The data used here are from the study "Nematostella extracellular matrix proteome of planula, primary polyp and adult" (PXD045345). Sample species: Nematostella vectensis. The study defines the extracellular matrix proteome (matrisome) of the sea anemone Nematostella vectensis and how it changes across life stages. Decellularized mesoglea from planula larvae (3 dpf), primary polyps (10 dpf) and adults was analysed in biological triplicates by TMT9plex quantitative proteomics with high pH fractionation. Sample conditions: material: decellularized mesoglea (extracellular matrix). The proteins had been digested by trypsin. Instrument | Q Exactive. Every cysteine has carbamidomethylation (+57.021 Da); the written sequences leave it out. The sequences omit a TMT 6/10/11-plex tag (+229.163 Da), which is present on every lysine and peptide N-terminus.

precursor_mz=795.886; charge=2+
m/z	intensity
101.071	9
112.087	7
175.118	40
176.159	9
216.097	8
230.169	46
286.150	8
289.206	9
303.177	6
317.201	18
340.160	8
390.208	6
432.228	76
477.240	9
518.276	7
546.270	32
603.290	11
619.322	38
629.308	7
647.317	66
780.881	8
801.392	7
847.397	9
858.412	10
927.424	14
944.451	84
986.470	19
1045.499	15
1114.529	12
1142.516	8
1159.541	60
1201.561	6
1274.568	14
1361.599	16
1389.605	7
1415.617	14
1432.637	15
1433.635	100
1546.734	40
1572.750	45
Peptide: SDNTPGGQQSSQR, near certain, 99%
Theoretical neutral mass: 1589.7597 Da; Cleavages seen: 12 of 12; From protein: small monomeric GTPase (NEMVEDRAFT_v1g158216, A7RG79); Residues: 185-197; Measured neutral mass: 1589.757 Da; Order taken from the database: none
Explained peaks: 101.071 -> Imm-Q, 112.087 -> Imm-R-NH3, 175.118 -> y1, 216.097 -> NT internal, 230.169 -> intact tag, 286.150 -> y2-NH3, 289.206 -> a1, 303.177 -> y2, 317.201 -> b1, 340.160 -> PGGQ internal, 390.208 -> y3, 432.228 -> b2, 477.240 -> y4, 518.276 -> a3, 546.270 -> b3, 619.322 -> a4, 629.308 -> b4-H2O, 647.317 -> b4, 801.392 -> b6, 847.397 -> y8, 858.412 -> b7, 927.424 -> y9-NH3, 944.451 -> y9, 986.470 -> b8, 1045.499 -> y10, 1114.529 -> b9, 1142.516 -> y11-NH3, 1159.541 -> y11, 1201.561 -> b10, 1274.568 -> y12